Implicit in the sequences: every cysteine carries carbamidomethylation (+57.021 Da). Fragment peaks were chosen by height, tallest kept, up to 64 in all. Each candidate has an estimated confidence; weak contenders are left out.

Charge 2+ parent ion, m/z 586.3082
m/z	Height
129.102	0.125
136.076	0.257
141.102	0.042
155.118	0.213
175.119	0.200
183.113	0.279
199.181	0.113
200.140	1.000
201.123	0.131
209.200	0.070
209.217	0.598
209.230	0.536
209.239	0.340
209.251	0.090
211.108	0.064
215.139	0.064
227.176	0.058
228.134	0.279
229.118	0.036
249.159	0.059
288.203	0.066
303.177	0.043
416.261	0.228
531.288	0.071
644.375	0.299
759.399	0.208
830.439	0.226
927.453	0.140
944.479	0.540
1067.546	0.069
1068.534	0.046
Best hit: NLNADLDQLR
Chance of being right: 50%
Other possibilities: NLNADLDQIR, probability 50%
The sequence fits with Ile and with Leu.
Peak assignments under the best match:
y1+ 175.119
a2+ 200.140
int. DL-CO 201.123
b2-NH3+ 211.108
b2+ 228.134
int. DL 229.118
y2+ 288.203
y3+ 416.261
y4+ 531.288
y5+ 644.375
y6+ 759.399
y7+ 830.439
y8-NH3+ 927.453
y8+ 944.479

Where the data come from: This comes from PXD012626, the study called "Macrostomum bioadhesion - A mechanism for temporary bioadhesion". The analysed material came from Macrostomum lignano. Conditions of this sample: strain: DV1; material: tail tissue; extract: deglycosylated. The protease here was trypsin. Fragment spectra were generated by HCD and measured on Q Exactive.